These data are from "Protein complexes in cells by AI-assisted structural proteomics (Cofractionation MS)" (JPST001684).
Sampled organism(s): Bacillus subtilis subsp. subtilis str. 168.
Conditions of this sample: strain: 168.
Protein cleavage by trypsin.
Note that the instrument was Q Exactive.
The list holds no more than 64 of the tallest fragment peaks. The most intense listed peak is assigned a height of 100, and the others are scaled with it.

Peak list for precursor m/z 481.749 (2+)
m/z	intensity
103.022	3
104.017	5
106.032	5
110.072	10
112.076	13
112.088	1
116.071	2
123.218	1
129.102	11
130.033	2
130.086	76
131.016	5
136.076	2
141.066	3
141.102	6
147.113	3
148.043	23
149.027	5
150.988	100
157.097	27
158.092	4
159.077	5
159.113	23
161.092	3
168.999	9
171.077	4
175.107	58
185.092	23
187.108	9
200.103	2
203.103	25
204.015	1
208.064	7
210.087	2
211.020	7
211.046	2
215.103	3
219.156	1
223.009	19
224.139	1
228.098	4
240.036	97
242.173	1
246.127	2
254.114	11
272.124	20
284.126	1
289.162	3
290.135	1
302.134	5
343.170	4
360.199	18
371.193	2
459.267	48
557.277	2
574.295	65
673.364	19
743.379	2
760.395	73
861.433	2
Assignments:
mz,ion
112.088,immonium R-NH3
158.092,y1-NH3
159.113,internal-SV-CO
175.107,a2
185.092,b2-H2O
187.108,internal-SV
203.103,b2
215.103,internal-VD
272.124,b3-H2O
284.126,internal-SVD-H2O
289.162,y2
290.135,b3
302.134,internal-SVD
343.170,y3-NH3
360.199,y3
371.193,b4-H2O
459.267,y4
574.295,y5
673.364,y6
760.395,y7
Peptide call: TTSVDVANR
Estimated confidence: secure, 99%
Mods: none | Monoisotopic mass: 961.4829 Da | Matched intensity: 45% | Protein match: Putative ribosomal RNA large subunit methyltransferase YwbD (ywbD, P39587) | Position in protein: 246-254 | Taxon: Bacillus subtilis | Observed mass: 961.483 Da | Order not shown by the fragments: N8-R9